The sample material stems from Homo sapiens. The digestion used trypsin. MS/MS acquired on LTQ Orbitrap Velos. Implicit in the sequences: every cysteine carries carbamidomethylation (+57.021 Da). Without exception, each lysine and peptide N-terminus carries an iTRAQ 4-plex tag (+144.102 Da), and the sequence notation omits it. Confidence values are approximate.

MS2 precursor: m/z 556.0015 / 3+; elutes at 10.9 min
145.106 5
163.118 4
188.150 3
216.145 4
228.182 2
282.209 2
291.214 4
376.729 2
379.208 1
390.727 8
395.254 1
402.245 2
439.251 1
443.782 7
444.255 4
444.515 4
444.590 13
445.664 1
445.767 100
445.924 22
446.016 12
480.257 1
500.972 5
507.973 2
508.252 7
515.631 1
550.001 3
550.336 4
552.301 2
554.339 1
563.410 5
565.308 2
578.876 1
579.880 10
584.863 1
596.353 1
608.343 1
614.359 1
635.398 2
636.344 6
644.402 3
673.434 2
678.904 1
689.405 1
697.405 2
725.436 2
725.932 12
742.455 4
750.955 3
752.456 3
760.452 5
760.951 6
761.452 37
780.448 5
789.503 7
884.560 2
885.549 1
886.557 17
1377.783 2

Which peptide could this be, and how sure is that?
AYEKPPEKK (0.99)

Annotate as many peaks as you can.
291.214 y1 | 563.410 y2 | 282.209 y2^2+ | 789.503 y4 | 395.254 y4^2+ | 886.557 y5 | 443.782 y5^2+ | 579.880 y6^2+ | 644.402 y7^2+ | 725.932 y8^2+ | 216.145 b1 | 379.208 b2 | 508.252 b3 | 780.448 b4 | 390.727 b4^2+ | 439.251 b5^2+ | 552.301 b7^2+ | 635.398 y7-H2O^2+ | 188.150 a1 | 480.257 a3 | 752.456 a4 | 550.001 precursor-H2O^3+ | 565.308 internal YEK | 596.353 internal EKPP | 550.336 precursor-H2O^3+ 13C

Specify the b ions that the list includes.
b1, b2, b3, b4, b5 and b7.